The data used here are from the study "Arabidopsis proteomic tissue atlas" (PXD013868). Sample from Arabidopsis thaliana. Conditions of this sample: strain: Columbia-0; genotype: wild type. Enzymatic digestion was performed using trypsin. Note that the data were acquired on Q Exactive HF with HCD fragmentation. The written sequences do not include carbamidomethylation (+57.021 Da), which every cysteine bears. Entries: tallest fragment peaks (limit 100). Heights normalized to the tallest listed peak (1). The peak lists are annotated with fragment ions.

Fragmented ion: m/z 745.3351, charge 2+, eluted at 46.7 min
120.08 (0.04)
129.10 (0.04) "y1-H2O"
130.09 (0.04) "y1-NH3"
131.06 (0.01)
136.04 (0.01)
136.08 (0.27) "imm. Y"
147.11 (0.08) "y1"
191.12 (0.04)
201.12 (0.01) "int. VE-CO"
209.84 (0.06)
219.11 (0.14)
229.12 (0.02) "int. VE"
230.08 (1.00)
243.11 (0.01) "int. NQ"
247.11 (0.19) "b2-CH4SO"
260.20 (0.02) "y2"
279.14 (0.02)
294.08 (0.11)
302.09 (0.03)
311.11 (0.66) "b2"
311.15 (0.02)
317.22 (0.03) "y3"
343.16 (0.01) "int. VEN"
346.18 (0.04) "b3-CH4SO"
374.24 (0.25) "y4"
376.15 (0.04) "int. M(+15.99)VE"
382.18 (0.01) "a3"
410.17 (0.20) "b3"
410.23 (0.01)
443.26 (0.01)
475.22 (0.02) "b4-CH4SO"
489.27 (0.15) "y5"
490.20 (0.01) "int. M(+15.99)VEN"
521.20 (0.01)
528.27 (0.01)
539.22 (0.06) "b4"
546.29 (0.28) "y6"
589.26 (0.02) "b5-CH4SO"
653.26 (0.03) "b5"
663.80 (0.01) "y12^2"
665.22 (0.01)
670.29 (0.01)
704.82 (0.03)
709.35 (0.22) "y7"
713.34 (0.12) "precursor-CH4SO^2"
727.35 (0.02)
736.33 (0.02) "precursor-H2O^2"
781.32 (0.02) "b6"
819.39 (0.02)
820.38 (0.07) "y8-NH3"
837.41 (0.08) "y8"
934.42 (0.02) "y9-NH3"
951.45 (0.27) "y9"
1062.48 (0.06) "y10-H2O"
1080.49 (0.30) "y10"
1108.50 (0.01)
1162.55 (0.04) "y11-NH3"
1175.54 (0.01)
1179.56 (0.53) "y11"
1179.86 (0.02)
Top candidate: YM(+15.99)VENQYGN(+0.98)GGLK
Conf.: 0.99
Theoretical neutral mass: 1488.6555 Da; Mass error: +0.1 ppm; Share of listed intensity explained: 72%; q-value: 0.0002; Taxon: Arabidopsis thaliana; Residues the ladder does not order: none